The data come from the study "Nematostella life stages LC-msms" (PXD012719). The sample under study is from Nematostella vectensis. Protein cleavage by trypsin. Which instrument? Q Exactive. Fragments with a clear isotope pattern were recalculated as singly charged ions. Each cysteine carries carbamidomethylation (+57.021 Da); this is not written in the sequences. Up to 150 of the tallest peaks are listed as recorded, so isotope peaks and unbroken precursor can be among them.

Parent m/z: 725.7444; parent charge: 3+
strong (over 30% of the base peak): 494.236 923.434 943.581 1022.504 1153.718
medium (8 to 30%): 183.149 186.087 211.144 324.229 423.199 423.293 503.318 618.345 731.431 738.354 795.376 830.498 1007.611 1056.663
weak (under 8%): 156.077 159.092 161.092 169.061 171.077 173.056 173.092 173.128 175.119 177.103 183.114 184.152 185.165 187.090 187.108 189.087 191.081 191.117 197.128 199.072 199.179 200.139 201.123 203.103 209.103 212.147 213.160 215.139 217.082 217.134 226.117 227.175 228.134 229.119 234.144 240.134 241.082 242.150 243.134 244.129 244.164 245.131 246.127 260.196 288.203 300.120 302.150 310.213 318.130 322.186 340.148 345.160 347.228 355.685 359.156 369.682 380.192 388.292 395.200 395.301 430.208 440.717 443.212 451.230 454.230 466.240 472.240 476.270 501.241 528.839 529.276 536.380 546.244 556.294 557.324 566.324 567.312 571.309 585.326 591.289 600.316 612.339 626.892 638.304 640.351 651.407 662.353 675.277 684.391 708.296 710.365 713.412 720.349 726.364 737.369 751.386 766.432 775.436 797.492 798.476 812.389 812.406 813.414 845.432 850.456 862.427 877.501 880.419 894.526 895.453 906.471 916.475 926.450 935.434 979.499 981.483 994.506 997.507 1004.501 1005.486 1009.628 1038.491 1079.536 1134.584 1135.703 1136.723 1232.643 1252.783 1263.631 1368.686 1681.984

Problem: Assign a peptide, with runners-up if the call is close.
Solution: [Carbamyl]-ELHAPFGQVPLLVIDDKIK (90%)

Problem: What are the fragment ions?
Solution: {"173.06": "b1", "183.15": "int PL-CO", "184.15": "int PL-CO M+1", "185.17": "int LV-CO", "186.09": "int GQ", "187.09": "int GQ M+1", "197.13": "int VP", "199.18": "int LL-CO", "200.14": "int QV-CO", "201.12": "int ID-CO", "209.10": "int HA", "211.14": "int PL", "212.15": "int PL M+1", "213.16": "int LV", "227.18": "int LL", "228.13": "int QV", "229.12": "int ID", "244.13": "int DK", "260.20": "y2", "302.15": "int PFG", "310.21": "int VPL", "322.19": "int LHA", "324.23": "int PLL", "359.16": "int DDK", "369.68": "b6 2+", "388.29": "y3", "395.20": "a3", "423.20": "b3", "423.29": "int VPLL", "430.21": "int PFGQ", "443.21": "int VIDD", "466.24": "a4", "472.24": "int IDDK", "494.24": "b4", "503.32": "y4", "528.84": "y9 2+", "529.28": "int PFGQV", "536.38": "int PLLVI", "591.29": "b5", "618.35": "y5", "626.89": "y11 2+", "651.41": "int PLLVID", "710.37": "a6", "713.41": "y6-H2O", "720.35": "b6-H2O", "731.43": "y6", "738.35": "b6", "795.38": "b7", "830.50": "y7", "923.43": "b8", "943.58": "y8", "994.51": "a9", "1004.50": "b9-H2O", "1005.49": "b9-NH3", "1022.50": "b9", "1056.66": "y9", "1135.70": "y10-H2O", "1153.72": "y10", "1232.64": "b11", "1252.78": "y11", "1681.98": "y15"}